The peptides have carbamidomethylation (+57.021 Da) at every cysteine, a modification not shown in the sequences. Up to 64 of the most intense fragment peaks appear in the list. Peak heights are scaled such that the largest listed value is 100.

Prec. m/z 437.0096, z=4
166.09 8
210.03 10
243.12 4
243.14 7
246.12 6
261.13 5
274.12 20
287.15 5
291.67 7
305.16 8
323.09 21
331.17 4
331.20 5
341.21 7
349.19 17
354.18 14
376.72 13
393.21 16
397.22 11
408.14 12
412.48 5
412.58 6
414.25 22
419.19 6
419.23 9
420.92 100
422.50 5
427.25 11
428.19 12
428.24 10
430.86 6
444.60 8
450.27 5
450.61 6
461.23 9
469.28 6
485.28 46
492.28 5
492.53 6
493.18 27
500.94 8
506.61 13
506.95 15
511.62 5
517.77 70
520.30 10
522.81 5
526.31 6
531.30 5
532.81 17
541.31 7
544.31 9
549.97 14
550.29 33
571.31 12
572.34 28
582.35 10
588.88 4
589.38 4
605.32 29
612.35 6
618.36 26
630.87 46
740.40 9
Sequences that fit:
- RTGVAPVLRGVEIGLAH	probable, 90%
Mods: none | Chemical formula: C77H133N25O21 | Theoretical neutral mass: 1744.0108 Da | Matched intensity: 36% | Bonds covered: 7 of 16 | From protein: Photosystem I reaction center subunit XI, chloroplastic (CHLRE_12g486300v5, A8IL32) | Cleavage: one end was not made by the enzyme | Residues whose order the peaks leave open: R1-V4, L8-E12, L15-H17
Peaks accounted for: 397.22 y4 | 532.81 y10++ | 630.87 y12++ +PV | 420.92 y12+++ | 444.60 y13+++ +A | 414.25 b4 | 485.28 b5 +A | 243.14 b5++ | 291.67 b6++ +P | 341.21 b7++ +V | 618.36 b12++ | 412.58 b12+++ | 450.27 b13+++ +I | 469.28 b14+++ +G | 582.35 precursor+++ | 450.61 b13+++ 13C

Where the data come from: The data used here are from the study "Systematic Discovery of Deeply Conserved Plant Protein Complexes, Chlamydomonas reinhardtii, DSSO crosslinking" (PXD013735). The specimen is from Chlamydomonas reinhardtii. The proteins were cleaved with chymotrypsin. The instrument was Orbitrap Fusion Lumos, and the fragmentation method was CID.